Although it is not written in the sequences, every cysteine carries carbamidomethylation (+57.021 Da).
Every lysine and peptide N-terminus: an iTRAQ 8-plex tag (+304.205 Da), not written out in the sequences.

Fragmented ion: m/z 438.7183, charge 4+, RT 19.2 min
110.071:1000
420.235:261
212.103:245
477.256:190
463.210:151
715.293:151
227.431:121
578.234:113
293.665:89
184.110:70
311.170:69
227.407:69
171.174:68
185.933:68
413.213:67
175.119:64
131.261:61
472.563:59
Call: DGHPNVLHDCQR
Posterior probability: 0.99
Mods: only the fixed ones | Elemental formula: C65[13C]7H114N25[15N]O23S | Calculated monoisotopic mass: 1750.8476 Da | Mass error: -2.0 ppm | Share of listed intensity explained: 82% | Bonds covered: 7 of 11 | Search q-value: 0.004 | Observed mass: 1750.844 Da
Labelled peaks:
110.071:1000 <immonium H>
420.235:261 <b1>
212.103:245 <int(PN)>
477.256:190 <b2>
463.210:151 <y3>
715.293:151 <y5>
227.431:121 <?>
578.234:113 <y4>
293.665:89 <?>
184.110:70 <int(PN-CO)>
311.170:69 <int(PNV)>
227.407:69 <?>
171.174:68 <?>
185.933:68 <?>
413.213:67 <b5(2+)>
175.119:64 <y1>
131.261:61 <?>
472.563:59 <?>

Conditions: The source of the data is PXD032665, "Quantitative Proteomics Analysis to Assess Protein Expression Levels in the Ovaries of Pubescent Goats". Source species: Capra hircus. Peptides were generated by digestion with trypsin. The instrument used was Q Exactive HF.